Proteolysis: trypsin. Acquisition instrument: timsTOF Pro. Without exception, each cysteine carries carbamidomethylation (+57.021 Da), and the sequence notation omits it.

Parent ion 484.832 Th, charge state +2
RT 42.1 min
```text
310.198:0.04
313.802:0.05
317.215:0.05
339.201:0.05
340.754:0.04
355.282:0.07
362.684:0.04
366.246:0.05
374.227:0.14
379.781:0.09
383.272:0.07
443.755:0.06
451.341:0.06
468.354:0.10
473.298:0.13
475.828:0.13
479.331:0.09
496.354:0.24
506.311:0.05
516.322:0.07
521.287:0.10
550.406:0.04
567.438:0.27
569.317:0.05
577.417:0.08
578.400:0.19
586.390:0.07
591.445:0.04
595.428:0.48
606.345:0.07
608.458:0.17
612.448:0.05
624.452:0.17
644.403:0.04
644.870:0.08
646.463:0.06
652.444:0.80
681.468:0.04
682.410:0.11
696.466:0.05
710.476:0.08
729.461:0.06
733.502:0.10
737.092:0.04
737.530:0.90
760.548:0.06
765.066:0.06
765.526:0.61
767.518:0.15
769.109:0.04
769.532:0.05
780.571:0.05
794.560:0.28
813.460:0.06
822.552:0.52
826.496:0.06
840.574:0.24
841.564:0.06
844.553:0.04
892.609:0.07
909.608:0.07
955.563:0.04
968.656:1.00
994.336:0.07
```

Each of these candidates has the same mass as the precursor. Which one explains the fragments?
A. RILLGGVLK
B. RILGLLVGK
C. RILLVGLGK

C, RILLVGLGK. Count of matched b and y ions: 4 for A, 4 for B and 8 for C.

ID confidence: 99%
Ion assignments:
- 317.215: y3
- 355.282: a3
- 366.246: b3-NH3
- 383.272: b3
- 473.298: y5
- 475.828: precursor-H2O(2+)
- 479.331: b4-NH3
- 496.354: b4
- 577.417: b5-H2O
- 578.400: b5-NH3
- 586.390: y6
- 595.428: b5
- 624.452: a6
- 652.444: b6
- 737.530: a7
- 765.526: b7
- 822.552: b8
- 968.656: precursor